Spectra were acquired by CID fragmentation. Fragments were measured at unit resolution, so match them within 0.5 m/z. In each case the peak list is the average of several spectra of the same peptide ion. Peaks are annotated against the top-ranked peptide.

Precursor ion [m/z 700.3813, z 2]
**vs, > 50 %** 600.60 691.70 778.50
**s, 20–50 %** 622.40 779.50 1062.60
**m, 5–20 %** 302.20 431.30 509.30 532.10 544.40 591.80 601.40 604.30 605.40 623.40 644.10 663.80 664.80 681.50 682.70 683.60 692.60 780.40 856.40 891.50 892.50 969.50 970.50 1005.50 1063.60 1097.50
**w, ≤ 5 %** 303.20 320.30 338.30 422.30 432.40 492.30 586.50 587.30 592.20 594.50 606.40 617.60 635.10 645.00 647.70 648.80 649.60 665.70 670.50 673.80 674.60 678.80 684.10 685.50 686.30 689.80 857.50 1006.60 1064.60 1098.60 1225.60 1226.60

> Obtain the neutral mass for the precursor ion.
1398.748 Da, the result of (m/z minus 1.00728) times 2.

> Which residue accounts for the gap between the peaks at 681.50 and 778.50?
Difference 97.00, in line with proline (P) (residue mass 97.05).

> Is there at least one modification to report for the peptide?
Modifications to report: none.

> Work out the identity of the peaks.
y2 +QR 303.20; y3 +Q 431.30; y4 +L 544.40; y5 +H 681.50; y6 +P 778.50; y7 +L 891.50; y8 +N 1005.50; y9 +G 1062.60; y9++ 532.10; y10++ +H 600.60; y11++ +S 644.10; b3 +ISH 338.30; b5 +GN 509.30; b6 +L 622.40; b8 +PH 856.40; b9 +L 969.50; b10 +Q 1097.50; b11 +Q 1225.60; b3-H2O 320.30; b5-NH3 492.30; b6-H2O 604.30; b6-NH3 605.40; p-H2O++ 691.70; y3 M+1 432.40; b6-NH3 M+1 606.40; b6 M+1 623.40; y6 M+1 779.50; b8 M+1 857.50; y7 M+1 892.50; b9 M+1 970.50; y8 M+1 1006.60; y9 M+1 1063.60; b10 M+1 1098.60; b11 M+1 1226.60

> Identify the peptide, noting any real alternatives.
1) ISHGNLPHLQQR, 0.99

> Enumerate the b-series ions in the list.
b3, b5, b6, b8, b9, b10 and b11.

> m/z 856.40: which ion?
m/z 856.40 is identified as b8, representing the first 8 residues (ISHGNLPH), charge 1+.